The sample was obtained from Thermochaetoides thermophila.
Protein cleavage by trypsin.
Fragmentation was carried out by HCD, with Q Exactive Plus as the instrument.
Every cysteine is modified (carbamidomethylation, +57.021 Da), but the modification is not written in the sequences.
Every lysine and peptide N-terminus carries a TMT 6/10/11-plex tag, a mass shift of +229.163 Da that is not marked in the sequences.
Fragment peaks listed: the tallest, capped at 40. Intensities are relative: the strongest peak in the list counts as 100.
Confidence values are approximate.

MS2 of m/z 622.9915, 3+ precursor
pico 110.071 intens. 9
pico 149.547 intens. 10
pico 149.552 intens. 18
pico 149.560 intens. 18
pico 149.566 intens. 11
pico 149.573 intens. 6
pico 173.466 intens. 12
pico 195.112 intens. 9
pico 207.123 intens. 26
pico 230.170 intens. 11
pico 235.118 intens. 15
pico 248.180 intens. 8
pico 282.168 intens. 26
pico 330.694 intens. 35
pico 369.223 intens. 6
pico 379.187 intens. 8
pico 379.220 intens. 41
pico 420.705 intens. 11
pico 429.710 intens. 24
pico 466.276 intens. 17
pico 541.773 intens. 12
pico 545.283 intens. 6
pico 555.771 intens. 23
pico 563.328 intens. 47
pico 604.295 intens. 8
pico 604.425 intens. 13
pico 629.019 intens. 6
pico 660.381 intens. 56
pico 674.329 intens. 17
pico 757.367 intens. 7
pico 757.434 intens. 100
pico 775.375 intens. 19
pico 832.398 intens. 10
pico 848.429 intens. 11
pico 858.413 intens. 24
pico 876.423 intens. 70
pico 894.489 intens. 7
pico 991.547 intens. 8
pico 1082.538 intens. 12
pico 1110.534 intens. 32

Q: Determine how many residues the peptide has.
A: Peptide length = 15 residues.

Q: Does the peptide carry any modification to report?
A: No reportable modification.

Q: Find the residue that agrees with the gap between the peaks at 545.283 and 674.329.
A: Peak-to-peak difference 129.046; matches glutamate (E), residue mass 129.043.

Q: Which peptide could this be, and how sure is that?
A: NSNETTPHPPPPPPR
Estimated probability: 0.99
Other possibilities: -

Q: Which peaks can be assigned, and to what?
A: y7 = 757.434, b6 = 876.423, y6 = 660.381, y5 = 563.328, y7++ = 379.220, y6++ = 330.694, b8 = 1110.534, int(PH-CO) = 207.123, y5++ = 282.168, b6-H2O = 858.413, b8++ = 555.771, b5 = 775.375, b4 = 674.329, y4 = 466.276, int(PH) = 235.118, a8 = 1082.538, cleaved tag = 230.170, a6 = 848.429, imm H = 110.071, int(PP) = 195.112, y9 = 991.547, b9++ = 604.295, y8 = 894.489, b5-H2O = 757.367, b3 = 545.283, y3 = 369.223

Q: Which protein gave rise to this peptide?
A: D-lactate dehydrogenase (cytochrome) (CTHT_0073400, G0SHU4, Chaetomium thermophilum), residues 39 to 53.

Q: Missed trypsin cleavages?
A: No site was missed.